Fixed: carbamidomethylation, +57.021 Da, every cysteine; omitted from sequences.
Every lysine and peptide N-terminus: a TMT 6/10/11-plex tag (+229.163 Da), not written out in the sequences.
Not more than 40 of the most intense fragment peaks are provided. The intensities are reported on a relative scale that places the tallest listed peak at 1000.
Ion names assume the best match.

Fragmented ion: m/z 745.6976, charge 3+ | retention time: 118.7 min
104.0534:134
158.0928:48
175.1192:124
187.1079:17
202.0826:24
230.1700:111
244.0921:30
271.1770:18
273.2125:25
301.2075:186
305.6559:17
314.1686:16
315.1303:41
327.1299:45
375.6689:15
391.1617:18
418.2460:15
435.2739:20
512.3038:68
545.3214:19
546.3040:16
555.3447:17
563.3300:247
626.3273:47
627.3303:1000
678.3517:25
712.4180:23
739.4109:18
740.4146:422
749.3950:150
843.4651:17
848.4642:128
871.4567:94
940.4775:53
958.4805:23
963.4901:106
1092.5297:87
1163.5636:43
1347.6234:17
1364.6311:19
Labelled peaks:
y1	175.1192
y3	435.2739
y4	563.3300
y5	678.3517
y6	749.3950
y7	848.4642
y8	963.4901
y9	1092.5297
y10	1163.5636
b1	301.2075
b3	512.3038
b4	627.3303
b5	740.4146
b6	871.4567
b7	958.4805
y1-NH3	158.0928
y2-NH3	271.1770
y3-NH3	418.2460
y4-H2O	545.3214
y4-NH3	546.3040
y12-NH3	1347.6234
b7-H2O	940.4775
a1	273.2125
a5	712.4180
a6	843.4651
SN internal	202.0826
DQ internal	244.0921
NAE internal	315.1303
PND internal	327.1299
DQF internal	391.1617
immonium M	104.0534
whole tag	230.1700
Suggested sequence: APNDLMSNAEDVADQFLR [high, 99%]
Precursor mass error: -5.8 ppm
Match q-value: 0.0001
Protein match: Surfeit locus protein 4 (surf4l, Q6DGJ8)
Residues: 2-19
Precursor neutral mass: 2234.071 Da

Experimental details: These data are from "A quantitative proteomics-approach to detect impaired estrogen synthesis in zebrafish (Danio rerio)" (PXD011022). Organism of origin: Danio rerio. Proteins were digested with trypsin. Measurements were performed with Q Exactive as the instrument.